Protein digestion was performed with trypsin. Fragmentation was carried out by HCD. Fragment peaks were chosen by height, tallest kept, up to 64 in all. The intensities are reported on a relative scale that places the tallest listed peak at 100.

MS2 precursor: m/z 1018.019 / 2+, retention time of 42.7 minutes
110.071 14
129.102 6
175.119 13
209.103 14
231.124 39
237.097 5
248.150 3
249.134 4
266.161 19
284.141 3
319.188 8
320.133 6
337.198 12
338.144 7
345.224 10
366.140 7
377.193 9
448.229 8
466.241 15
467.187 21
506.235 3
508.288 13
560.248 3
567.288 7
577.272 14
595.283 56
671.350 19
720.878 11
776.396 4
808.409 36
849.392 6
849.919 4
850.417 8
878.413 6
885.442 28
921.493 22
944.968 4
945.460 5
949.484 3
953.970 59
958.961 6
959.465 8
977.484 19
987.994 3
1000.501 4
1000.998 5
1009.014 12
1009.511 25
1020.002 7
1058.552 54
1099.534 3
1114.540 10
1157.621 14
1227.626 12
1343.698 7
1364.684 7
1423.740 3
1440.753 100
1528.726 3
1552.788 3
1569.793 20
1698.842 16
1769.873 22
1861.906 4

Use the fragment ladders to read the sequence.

Given a precursor m/z of 1018.019 and a charge of 2+, the neutral mass equals 2034.023 Da.

Start at 19.018 (water plus a proton) and follow the y series from the C-terminus:
y1 175.119: +156.101 = R
y3 345.224: +170.105 = a gap consistent with A + V, or G + L/I
y4 508.288: +163.064 = Y
y5 671.350: +163.062 = Y
y6 808.409: +137.059 = H
y7 921.493: +113.084 = L/I
y8 1058.552: +137.059 = H
y9 1157.621: +99.069 = V
y10 1343.698: +186.077 = W
y11 1440.753: +97.055 = P
y12 1569.793: +129.040 = E
y13 1698.842: +129.049 = E
y14 1769.873: +71.031 = A
From the final y ion to the whole peptide (MH+): 265.16 = a gap consistent with H + K

Reading from the N-terminal end, the b series starts at a proton (1.007):
b2 266.161: +265.154 = a gap consistent with H + K
b3 337.198: +71.037 = A
b4 466.241: +129.043 = E
b5 595.283: +129.042 = E
b7 878.413: +283.130 = a gap consistent with P + W
b8 977.484: +99.071 = V
b9 1114.540: +137.056 = H
b10 1227.626: +113.086 = L/I
b11 1364.684: +137.058 = H

What the steps support is [gap 265.154]AEEPWVHLHYY[gap 170.105]R; they leave the rest open. Each L may be isoleucine.

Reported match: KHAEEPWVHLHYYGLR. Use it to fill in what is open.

KH weighs 265.154, for the gap of 265.154.
GL weighs 170.106, for the gap of 170.105.
Calculated mass 2034.022 Da; observed 2034.023 Da.

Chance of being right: 99%
Annotated peaks:
110.071: Imm-H
175.119: y1
209.103: int HA
248.150: b2-H2O
249.134: b2-NH3
266.161: b2
284.141: int PW
319.188: b3-H2O
320.133: int HAE-H2O
337.198: b3
338.144: int HAE
345.224: y3
448.229: b4-H2O
466.241: b4
467.187: int HAEE
508.288: y4
567.288: a5
577.272: b5-H2O
595.283: b5
671.350: y5
720.878: y11 2+
776.396: y12-H2O 2+
808.409: y6
849.919: y13 2+
850.417: a7
878.413: b7
885.442: y14 2+
921.493: y7
944.968: y15-H2O 2+
945.460: y15-NH3 2+
949.484: a8
953.970: y15 2+
959.465: b8-H2O
977.484: b8
1009.014: prec-H2O 2+
1009.511: prec-NH3 2+
1058.552: y8
1114.540: b9
1157.621: y9
1227.626: b10
1343.698: y10
1364.684: b11
1440.753: y11
1569.793: y12
1698.842: y13
1769.873: y14